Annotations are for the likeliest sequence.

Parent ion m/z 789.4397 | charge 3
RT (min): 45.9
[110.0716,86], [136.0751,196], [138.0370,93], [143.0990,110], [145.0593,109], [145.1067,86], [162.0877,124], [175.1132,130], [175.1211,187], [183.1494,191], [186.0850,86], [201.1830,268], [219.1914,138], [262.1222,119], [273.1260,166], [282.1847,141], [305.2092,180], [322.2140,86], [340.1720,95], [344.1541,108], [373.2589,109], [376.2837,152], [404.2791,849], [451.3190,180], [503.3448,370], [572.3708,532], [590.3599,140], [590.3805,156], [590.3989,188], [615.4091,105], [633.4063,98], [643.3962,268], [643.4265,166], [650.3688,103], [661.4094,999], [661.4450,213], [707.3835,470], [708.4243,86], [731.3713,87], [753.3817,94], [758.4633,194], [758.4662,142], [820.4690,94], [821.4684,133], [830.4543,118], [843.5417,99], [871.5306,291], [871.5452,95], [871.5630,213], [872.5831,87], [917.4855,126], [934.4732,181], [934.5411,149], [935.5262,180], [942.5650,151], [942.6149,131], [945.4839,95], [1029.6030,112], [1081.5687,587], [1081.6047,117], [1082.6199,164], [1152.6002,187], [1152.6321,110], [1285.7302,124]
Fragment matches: 661.4094: b4; 404.2791: b1; 1081.5687: y9; 572.3708: b3-H2O; 707.3835: y6; 503.3448: b2; 643.3962: b4-H2O; 871.5630: b6; 136.0751: imm(Y); 175.1211: y1; 1152.6002: y10; 305.2092: whole tag; 590.3805: b3; 376.2837: a1; 758.4662: b5; 917.4855: y8-NH3; 1285.7302: b11; 145.0593: internal-SG; 373.2589: y3; 344.1541: internal-ASGQ; 650.3688: y5; 820.4690: y7; 186.0850: internal-GQ
Shortlist:
#1 (+304.21)-VVSAPIASGQAFNIGNYVVR	0.99
Mods: an iTRAQ 8-plex tag on the N-terminus
Elemental formula: C100[13C]7H172N29[15N]O30
Monoisotopic mass: 2365.3061 Da
Mass error: -3.7 ppm
Matched intensity: 53%
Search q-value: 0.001
Neutral mass: 2365.297 Da
Peptide ends: one end was not made by the enzyme
Order not fixed by the main ion series: A7-Q10, F12-N13, N16-Y17

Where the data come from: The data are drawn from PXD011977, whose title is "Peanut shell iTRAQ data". The biological material was derived from Arachis hypogaea. Sample details: run type: fraction series; material: shell; extract: high-pH reversed-phase peptide fraction; itraq channels: mixed treatment conditions. Digestion protease: trypsin. MS/MS acquired on TripleTOF 5600.